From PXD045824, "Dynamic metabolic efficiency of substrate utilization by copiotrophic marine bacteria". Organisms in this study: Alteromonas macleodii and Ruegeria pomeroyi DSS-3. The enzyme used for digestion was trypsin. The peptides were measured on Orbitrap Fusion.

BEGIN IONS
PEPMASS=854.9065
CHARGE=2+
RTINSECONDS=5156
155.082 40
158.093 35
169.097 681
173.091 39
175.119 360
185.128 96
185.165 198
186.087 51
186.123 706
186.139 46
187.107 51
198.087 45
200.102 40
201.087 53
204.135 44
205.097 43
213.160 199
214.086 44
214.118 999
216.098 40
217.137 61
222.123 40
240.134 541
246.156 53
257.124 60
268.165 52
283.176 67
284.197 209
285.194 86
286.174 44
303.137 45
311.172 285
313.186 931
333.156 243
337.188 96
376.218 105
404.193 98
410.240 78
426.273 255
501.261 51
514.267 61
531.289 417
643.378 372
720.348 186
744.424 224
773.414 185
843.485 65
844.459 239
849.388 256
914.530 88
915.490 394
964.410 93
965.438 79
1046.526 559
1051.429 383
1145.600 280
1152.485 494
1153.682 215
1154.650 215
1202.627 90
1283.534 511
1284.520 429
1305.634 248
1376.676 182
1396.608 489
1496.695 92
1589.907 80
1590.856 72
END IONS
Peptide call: NVVLMTSDEGGSWSAR
Conf.: highly likely, 90%
Also possible: none
Precursor mass error: +5.7 ppm
Protein: Branched-chain amino acid ABC transporter, periplasmic branched-chain amino acid binding protein (SPO1830, Q5LSD8)
Location: 158-173
Organism: Ruegeria pomeroyi
Annotated peaks: 175.119 = y1 +R, 246.156 = y2 +A, 720.348 = y7, 849.388 = y8 +E, 964.410 = y9 +D, 1051.429 = y10 +S, 1152.485 = y11 +T, 1283.534 = y12 +M, 1396.608 = y13 +L, 214.118 = b2 +NV, 313.186 = b3 +V, 426.273 = b4 +L, 158.093 = y1-NH3, 501.261 = y4-H2O, 186.123 = a2, 285.194 = a3, 185.165 = int VL-CO, 213.160 = int VL
Probably mixed in: FGQAC[+57.0215]VMAAELPASTR (2+, m/z 854.91): 205.097 = b2, 333.156 = b3, 404.193 = b4, 531.289 = y5, 773.414 = y7, 915.490 = y9, 1046.526 = y10, 1145.600 = y11, 1305.634 = y12